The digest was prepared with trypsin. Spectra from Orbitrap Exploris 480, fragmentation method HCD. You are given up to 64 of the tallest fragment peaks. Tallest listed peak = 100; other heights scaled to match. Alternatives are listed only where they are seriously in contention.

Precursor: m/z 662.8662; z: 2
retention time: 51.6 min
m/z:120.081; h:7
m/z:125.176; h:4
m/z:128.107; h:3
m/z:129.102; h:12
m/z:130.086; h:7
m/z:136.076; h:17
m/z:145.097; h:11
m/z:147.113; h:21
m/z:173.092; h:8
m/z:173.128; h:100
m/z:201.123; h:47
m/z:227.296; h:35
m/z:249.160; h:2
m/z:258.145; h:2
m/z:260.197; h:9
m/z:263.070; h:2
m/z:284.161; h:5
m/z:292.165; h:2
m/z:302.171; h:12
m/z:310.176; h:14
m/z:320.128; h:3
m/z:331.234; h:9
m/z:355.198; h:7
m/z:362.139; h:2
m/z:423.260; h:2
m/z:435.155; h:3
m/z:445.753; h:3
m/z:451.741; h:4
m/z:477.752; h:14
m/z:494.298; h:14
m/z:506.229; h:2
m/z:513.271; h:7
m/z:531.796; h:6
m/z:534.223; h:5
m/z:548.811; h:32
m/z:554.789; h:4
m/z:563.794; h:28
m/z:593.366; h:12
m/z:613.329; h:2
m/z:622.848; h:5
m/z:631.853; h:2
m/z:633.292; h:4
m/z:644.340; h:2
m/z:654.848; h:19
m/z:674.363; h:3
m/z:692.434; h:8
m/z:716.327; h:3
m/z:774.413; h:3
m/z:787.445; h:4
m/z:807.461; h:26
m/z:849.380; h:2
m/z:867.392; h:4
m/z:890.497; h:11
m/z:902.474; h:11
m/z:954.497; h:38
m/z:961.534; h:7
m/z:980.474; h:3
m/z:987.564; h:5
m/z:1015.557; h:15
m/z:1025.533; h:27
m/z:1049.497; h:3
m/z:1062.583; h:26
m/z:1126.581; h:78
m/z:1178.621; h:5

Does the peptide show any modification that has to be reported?
No, none.

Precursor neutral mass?
Take the m/z, subtract 1.00728, multiply what remains by 2, and you get 1323.718 Da.

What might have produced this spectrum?
#1 LDFREIQIYK: 98%

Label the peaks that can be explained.
a2: 201.123
y8++: 548.811
y1: 147.113
immonium Y: 136.076
b8: 1015.557
y2: 310.176
y1-H2O: 129.102
b7: 902.474
y1-NH3: 130.086
immonium F: 120.081
b9: 1178.621
a8: 987.564
b7++: 451.741
b6: 774.413
y3: 423.260
y2-H2O: 292.165
Probable second peptide in the scan: TVTAM(ox)DVVYALK/2 at m/z 663.85, with y2 260.197, b3 302.171, y3 331.234, y4 494.298, y5 593.366, y6 692.434, y7 807.461, y8 954.497, y9 1025.533, y10 1126.581